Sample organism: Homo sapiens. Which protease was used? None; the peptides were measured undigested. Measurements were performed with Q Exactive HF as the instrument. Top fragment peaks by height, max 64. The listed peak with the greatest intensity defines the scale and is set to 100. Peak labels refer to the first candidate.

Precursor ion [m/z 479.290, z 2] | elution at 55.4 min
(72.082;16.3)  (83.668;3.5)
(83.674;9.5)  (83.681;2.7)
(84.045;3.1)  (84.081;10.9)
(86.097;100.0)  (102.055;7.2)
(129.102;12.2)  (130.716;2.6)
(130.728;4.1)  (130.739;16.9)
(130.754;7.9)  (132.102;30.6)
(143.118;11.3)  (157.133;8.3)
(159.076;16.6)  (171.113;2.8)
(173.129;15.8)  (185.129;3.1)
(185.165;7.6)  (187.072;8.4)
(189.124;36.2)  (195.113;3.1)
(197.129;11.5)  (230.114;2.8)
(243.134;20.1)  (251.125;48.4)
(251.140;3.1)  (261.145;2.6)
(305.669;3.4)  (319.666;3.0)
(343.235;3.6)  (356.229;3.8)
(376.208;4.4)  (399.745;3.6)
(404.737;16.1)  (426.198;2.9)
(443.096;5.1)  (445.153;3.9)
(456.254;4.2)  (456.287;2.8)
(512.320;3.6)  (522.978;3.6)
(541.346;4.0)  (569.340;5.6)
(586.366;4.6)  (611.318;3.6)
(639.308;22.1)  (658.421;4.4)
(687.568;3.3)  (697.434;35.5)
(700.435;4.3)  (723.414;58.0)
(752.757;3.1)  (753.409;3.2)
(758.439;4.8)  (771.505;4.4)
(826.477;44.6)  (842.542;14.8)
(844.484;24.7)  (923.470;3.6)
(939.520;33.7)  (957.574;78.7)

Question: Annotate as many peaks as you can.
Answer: 86.097 (imm L/I), 957.574 (precursor), 826.477 (b7), 697.434 (b6), 132.102 (y1), 243.134 (y2-18), 159.076 (a2), 404.737 (b7-18^2+), 842.542 (y7), 84.081 (imm K-17), 187.072 (b2), 102.055 (imm E), 569.340 (b5), 658.421 (y5), 771.505 (y6), 456.254 (b4), 541.346 (a5), 84.045 (imm E-18), 261.145 (y2)

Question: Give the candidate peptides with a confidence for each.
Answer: DAIRLKEI
Reliability: confident, 99%

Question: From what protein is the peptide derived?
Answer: Protein bicaudal D homolog 1 (BICD1, Q96G01), residues 219 to 226; the same sequence is also encoded elsewhere (other genes: 1).